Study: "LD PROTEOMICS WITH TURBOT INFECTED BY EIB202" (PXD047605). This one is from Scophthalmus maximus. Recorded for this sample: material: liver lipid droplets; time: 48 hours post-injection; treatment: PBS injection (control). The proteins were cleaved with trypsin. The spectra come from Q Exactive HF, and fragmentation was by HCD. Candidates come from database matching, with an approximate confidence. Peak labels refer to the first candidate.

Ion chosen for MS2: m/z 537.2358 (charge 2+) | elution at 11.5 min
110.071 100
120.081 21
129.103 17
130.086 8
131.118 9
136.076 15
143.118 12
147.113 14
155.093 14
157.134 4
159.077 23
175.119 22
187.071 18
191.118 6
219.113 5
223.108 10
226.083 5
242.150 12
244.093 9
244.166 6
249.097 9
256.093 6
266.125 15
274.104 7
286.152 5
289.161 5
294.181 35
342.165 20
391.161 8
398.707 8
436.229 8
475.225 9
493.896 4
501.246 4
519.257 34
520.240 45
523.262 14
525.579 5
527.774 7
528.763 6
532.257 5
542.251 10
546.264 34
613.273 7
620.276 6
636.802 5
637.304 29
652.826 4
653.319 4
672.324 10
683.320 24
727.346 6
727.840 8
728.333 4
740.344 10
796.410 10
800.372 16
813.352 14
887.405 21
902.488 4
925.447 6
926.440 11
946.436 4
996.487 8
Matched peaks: 120.081 (imm(F)), 136.076 (imm(Y)), 159.077 (a2+), 175.119 (y1+), 187.071 (b2+), 256.093 (b3-H2O+), 274.104 (b3+), 289.161 (y3+), 436.229 (y4+), 523.262 (y5+), 620.276 (y6-NH3+), 637.304 (y6+), 800.372 (y7+), 887.405 (y8+)
Possible peptides:
- DASYNSFGGR (99%)
Formula: C45H64N14O17; Theoretical neutral mass: 1072.4574 Da; Precursor error: -0.3 ppm; Share of listed intensity explained: 25%; Bond coverage: 7 of 9
Looks chimeric with: HQAFEAELHANADR/3 at m/z 536.92, with 266.125 (b2+), 475.225 (y4+), 546.264 (y5+), 613.273 (b5+), 683.320 (y6+), 796.410 (y7+), 813.352 (b7+), 925.447 (y8+), 926.440 (b8+), 996.487 (y9+)